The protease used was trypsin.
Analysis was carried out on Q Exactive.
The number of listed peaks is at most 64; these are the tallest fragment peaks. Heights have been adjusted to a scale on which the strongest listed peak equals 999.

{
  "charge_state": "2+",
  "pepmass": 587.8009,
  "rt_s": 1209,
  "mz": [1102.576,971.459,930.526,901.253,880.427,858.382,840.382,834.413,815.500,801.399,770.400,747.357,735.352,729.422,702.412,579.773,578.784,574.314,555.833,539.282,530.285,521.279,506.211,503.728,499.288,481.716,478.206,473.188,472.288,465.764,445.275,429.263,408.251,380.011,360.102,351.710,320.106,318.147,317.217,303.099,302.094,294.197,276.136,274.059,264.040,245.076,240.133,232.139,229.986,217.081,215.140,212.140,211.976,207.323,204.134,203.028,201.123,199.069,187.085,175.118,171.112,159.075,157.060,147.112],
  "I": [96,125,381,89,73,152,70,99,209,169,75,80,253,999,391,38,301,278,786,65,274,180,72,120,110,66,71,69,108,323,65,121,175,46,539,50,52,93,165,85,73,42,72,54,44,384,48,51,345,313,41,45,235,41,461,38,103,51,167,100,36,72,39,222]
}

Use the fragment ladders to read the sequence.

The uncharged mass of the precursor at m/z 587.8009 (2+) is 1173.587 Da.

Take water plus a proton (19.018) as the start and read the y series from the C-terminus:
y1 147.112: +128.094 = K
y2 204.134: +57.022 = G
y3 317.217: +113.083 = L/I
y4 445.275: +128.058 = Q
y5 574.314: +129.039 = E
y6 702.412: +128.098 = K
y7 815.500: +113.088 = L/I
y8 930.526: +115.026 = D
Delta mass, final y ion to intact peptide (MH+): 244.07 = a gap that may be D + E, or M(+15.99) + P (this step gives no order)

b ladder from the N-terminus, baseline proton = 1.007:
b2 245.076: +244.069 = a gap that may be D + E, or M(+15.99) + P (this step gives no order)
b3 360.102: +115.026 = D
b4 473.188: +113.086 = L/I
b 858.382: +385.194 = residues not identified by this step
b 971.459: +113.077 = L/I
The whole peptide (MH+ - H2O) lies 185.12 above the last b ion, matching a gap that may be G + K (this step gives no order)

What the steps support is <244.069>DLKEQLGK; they leave the rest open. L = Leu or Ile.

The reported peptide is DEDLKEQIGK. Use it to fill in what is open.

244.069: DE, 244.070 by calculation
The whole peptide comes to 1173.588 Da, against 1173.587 measured.

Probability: 99%
Assigned peaks:
y1: 147.112
int IG: 171.112
y2: 204.134
a2: 217.081
b2: 245.076
y3: 317.217
y6^2: 351.710
b3: 360.102
y7^2: 408.251
y4: 445.275
y8^2: 465.764
b4: 473.188
int LKEQ: 499.288
y9-H2O^2: 521.279
y9^2: 530.285
y5: 574.314
y6: 702.412
y7: 815.500
b7: 858.382
y8: 930.526
b8: 971.459